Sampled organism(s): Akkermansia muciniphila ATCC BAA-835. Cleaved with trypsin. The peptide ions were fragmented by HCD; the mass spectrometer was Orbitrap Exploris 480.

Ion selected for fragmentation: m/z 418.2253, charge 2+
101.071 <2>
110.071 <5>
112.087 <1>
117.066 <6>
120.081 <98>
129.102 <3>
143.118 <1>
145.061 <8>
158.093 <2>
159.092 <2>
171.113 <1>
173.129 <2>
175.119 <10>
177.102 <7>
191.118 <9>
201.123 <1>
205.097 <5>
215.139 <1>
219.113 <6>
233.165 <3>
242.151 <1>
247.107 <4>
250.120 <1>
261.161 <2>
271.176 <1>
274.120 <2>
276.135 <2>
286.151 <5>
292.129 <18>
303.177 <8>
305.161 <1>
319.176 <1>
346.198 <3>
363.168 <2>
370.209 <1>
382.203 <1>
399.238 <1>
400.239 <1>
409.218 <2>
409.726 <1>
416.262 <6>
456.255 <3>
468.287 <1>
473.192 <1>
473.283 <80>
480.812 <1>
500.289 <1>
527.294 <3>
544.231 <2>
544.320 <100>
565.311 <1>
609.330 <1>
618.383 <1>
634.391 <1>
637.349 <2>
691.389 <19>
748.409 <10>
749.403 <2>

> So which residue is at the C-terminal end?
Arginine [R].

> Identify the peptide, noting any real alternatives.
- SGFAGLQR (prob. 0.99)

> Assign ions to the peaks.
{"y5": 544.320, "F immonium": 120.081, "y4": 473.283, "y6": 691.389, "b3": 292.129, "y7": 748.409, "y1": 175.119, "internal FA-CO": 191.118, "b2": 145.061, "y2": 303.177, "internal GF-CO": 177.102, "internal FA": 219.113, "y3": 416.262, "a2": 117.066, "y2-NH3": 286.151, "internal GF": 205.097, "y5-NH3": 527.294, "y6++": 346.198, "y4-NH3": 456.255, "prec-H2O++": 409.218, "internal GFA": 276.135, "Q immonium": 101.071, "b3-H2O": 274.120, "b4": 363.168, "y1-NH3": 158.093, "internal GL-CO": 143.118, "internal LQ": 242.151, "internal AGLQ": 370.209, "internal GL": 171.113, "y3-NH3": 399.238, "R-NH3 immonium": 112.087}

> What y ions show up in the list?
y1, y2, y3, y4, y5, y6 and y7.

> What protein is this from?
Alpha-glucosidase (Amuc_1870, B2UN73), residues 463 to 470.

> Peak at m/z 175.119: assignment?
m/z 175.119 = y1; the last residue (R), charge 1+.